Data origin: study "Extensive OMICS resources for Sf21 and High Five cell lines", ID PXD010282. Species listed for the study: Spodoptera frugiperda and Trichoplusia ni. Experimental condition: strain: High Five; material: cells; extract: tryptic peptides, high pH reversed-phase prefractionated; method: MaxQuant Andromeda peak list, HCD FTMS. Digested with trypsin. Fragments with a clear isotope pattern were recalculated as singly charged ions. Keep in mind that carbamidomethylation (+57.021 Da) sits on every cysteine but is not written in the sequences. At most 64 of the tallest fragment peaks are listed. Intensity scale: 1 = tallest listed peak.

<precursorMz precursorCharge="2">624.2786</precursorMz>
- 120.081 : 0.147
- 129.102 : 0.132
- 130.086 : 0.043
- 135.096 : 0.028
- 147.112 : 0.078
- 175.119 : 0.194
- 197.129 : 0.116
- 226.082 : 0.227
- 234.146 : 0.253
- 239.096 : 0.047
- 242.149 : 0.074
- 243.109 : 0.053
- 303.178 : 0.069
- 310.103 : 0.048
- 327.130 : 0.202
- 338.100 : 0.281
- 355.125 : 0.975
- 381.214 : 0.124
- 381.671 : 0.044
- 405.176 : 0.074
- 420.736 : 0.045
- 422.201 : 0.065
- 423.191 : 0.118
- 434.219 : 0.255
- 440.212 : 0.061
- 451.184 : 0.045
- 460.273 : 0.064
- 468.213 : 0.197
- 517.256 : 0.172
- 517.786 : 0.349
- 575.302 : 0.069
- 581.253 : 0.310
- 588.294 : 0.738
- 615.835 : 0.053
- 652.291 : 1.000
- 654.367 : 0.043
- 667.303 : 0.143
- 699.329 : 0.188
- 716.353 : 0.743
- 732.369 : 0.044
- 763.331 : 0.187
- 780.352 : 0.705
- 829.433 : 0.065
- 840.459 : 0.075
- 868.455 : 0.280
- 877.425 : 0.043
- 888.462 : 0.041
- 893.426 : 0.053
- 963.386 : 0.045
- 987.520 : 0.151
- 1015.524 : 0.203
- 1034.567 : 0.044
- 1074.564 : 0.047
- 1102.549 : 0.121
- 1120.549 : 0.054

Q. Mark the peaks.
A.
  175.119 y1 +R
  303.178 y2 +Q
  434.219 y3 +M
  581.253 y4 +M(ox)
  652.291 y5 +A
  780.352 y6 +Q
  893.426 y7 +L
  226.082 b2 +(pyro)-QN
  355.125 b3 +E
  468.213 b4 +L
  667.303 b6 +QA
  517.256 y4-64
  588.294 y5-64
  716.353 y6-64
  763.331 y6-17
  829.433 y7-64
  338.100 b3-17
  451.184 b4-17
  327.130 a3
  440.212 a4
  242.149 int. LQ

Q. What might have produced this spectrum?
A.
- (pyro)-QNELQAM(ox)MQR, probability 0.90
- (pyro)-QNELQAMM(ox)QR, probability 0.10
Too few site-determining ions to place the modification firmly.

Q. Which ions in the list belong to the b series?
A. b2, b3, b4 and b6.

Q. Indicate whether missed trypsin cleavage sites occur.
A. Zero.

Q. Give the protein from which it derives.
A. Moesin/ezrin/radixin homolog 1 (LOC118268601, A0A9R0EC60, Spodoptera frugiperda), residues 404 to 413; the same sequence is also encoded elsewhere (other genes: 4).

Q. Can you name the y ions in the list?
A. y1, y2, y3, y4, y5, y6 and y7.